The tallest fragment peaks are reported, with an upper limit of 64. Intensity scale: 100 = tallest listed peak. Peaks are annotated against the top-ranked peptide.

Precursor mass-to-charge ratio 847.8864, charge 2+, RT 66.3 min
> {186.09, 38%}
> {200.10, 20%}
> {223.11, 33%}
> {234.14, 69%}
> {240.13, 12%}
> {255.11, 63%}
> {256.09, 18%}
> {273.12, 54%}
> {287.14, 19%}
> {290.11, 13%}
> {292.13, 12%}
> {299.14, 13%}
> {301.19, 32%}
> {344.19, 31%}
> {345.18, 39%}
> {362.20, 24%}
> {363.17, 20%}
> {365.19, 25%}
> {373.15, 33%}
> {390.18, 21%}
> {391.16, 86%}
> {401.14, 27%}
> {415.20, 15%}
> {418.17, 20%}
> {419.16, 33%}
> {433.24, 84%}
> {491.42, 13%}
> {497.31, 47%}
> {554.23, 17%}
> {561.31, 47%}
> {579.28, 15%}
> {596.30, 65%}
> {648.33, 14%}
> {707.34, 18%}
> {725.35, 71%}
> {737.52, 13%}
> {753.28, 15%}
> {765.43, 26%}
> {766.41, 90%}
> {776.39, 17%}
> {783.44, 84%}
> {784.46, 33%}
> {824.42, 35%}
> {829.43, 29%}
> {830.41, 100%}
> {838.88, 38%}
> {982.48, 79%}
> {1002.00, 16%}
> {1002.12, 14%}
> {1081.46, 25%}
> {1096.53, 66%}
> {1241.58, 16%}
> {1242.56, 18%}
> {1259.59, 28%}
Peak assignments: y2+ (234.14), y3+ (362.20), y4+ (433.24), y5+ (596.30), y6+ (725.35), y7+ (824.42), y9+ (982.48), y10+ (1096.53), y11+ (1259.59), b2+ (186.09), b3+ (273.12), y3-H2O+ (344.19), y3-NH3+ (345.18), y5-NH3+ (579.28), y6-H2O+ (707.34), y11-H2O+ (1241.58), y11-NH3+ (1242.56), b3-H2O+ (255.11), b3-NH3+ (256.09), b4-H2O+ (418.17), b4-NH3+ (419.16), b7-NH3+ (753.28), b10-H2O+ (1081.46), p-H2O++ (838.88), internal AQ (200.10), internal AQS (287.14), internal YAQ (363.17)
Sequence: QGSYYNGTVEYAQSK
Chance of being right: 0.99
Precursor mass error: -0.1 ppm | Share of listed intensity explained: 54% | Backbone bonds with an ion: 11 of 14 | Source protein: POTRA domain-containing protein (CT1669, Q8KBW3) | Residues: 404-418 | Species: Chlorobaculum tepidum | Residues the ladder does not order: Q1-G2, G7-T8, S14-K15

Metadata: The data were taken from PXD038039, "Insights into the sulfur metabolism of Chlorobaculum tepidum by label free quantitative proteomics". The sample was sourced from Chlorobaculum tepidum TLS. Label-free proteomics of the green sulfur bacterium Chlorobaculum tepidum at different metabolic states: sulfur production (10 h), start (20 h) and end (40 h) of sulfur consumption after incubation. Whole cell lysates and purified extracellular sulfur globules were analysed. Recorded for this sample: material: whole cell lysate; time: 40 hours post incubation. Digested with trypsin. For these spectra the fragmentation method was HCD.